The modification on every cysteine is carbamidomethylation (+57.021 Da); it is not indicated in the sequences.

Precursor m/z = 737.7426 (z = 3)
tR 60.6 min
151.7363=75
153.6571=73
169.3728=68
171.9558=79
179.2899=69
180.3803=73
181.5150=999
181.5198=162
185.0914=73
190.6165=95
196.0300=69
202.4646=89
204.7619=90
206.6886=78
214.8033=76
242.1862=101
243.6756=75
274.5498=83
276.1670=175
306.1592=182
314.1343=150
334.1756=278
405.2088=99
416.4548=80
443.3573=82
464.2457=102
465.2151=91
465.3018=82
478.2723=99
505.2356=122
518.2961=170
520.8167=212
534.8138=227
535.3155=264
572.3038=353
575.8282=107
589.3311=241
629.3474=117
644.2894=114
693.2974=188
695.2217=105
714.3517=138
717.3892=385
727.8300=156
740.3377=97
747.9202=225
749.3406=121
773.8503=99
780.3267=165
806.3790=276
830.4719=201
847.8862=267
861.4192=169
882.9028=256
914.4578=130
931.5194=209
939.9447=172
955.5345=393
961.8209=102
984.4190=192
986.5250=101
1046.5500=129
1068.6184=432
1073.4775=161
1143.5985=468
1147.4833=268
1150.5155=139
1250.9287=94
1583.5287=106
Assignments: 276.1670 -> y2 +TR | 405.2088 -> y3 +E | 518.2961 -> y4 +L | 589.3311 -> y5 +A | 717.3892 -> y6 +Q | 830.4719 -> y7 +L | 931.5194 -> y8 +T | 1046.5500 -> y9 +D | 1143.5985 -> y10 +P | 572.3038 -> y10++ | 242.1862 -> b2 +IK | 955.5345 -> b7 | 478.2723 -> b7++ | 1068.6184 -> b8 +L | 534.8138 -> b8++ | 747.9202 -> b12++ | 314.1343 -> internal PDT | 535.3155 -> b8++ isotope
Shortlist: {"IKLREWELPDTLQALETR": "almost certain, 99%"}
Theoretical neutral mass: 2210.2059 Da
Mass error: +0.0 ppm
Taxon: Chlamydomonas reinhardtii
Observed mass: 2210.206 Da
Order not shown by the fragments: I1-K2, L3-E7, T17-R18
Further peaks fit a co-eluting peptide: LGYLAFGDKVYGFSSNADMR, 3+, precursor 737.69. Ions: 306.1592 -> y2 | 334.1756 -> b3 | 693.2974 -> y6 | 780.3267 -> y7 | 984.4190 -> y9 | 1147.4833 -> y10

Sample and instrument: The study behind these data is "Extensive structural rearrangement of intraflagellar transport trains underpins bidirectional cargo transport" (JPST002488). Sample organism: Chlamydomonas reinhardtii. Recorded for this sample: strain: CC-4422 (dhc1b-3, mt+); genotype: dhc1b-3 temperature-sensitive dynein-2 heavy chain mutant; material: cilia; treatment: 34 °C for 10 hours, in situ DSSO cross-linking; medium: Tris-acetate-phosphate (TAP); extract: DSSO cross-linked peptides, size exclusion chromatography fraction; fraction: SEC C4. Proteins were proteolysed with trypsin. Analysis was carried out on Orbitrap Eclipse.